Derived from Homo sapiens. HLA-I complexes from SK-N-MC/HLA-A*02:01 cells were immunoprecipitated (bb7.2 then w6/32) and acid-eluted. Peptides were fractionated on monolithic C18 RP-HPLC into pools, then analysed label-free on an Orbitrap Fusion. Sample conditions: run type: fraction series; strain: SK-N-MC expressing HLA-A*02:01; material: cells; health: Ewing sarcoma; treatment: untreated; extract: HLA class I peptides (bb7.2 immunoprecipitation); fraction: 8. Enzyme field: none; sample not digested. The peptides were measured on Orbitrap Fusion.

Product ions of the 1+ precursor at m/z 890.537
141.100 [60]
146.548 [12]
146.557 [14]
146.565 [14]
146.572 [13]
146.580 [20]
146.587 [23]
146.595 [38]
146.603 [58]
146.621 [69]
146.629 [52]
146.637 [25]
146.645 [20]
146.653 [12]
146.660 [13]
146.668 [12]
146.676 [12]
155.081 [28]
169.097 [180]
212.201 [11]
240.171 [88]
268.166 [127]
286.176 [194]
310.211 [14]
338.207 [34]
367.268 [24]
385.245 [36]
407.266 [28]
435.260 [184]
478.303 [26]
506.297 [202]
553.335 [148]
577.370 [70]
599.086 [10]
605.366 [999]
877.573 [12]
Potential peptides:
1. (pyro)-QLIPAVPGI, probability 0.99
Mods: cyclisation to pyroglutamate on the N-terminus
Elemental formula: C43H71N9O11
Theoretical neutral mass: 889.5273 Da
Share of listed intensity explained: 79%
Cleavages seen: 4 of 8
Protein's organism: Homo sapiens
Precursor neutral mass: 889.530 Da
Order taken from the database: Q1-I3, P7-I9
Peak assignments:
141.100 [60] (?)
146.548 [12] (?)
146.557 [14] (?)
146.565 [14] (?)
146.572 [13] (?)
146.580 [20] (?)
146.587 [23] (?)
146.595 [38] (?)
146.603 [58] (?)
146.621 [69] (?)
146.629 [52] (?)
146.637 [25] (?)
146.645 [20] (?)
146.653 [12] (?)
146.660 [13] (?)
146.668 [12] (?)
146.676 [12] (?)
155.081 [28] (int(PG))
169.097 [180] (int(PA))
212.201 [11] (?)
240.171 [88] (?)
268.166 [127] (y3-H2O)
286.176 [194] (y3)
310.211 [14] (a3)
338.207 [34] (b3)
367.268 [24] (?)
385.245 [36] (y4)
407.266 [28] (a4)
435.260 [184] (b4)
478.303 [26] (a5)
506.297 [202] (b5)
553.335 [148] (y6)
577.370 [70] (a6)
599.086 [10] (?)
605.366 [999] (b6)
877.573 [12] (?)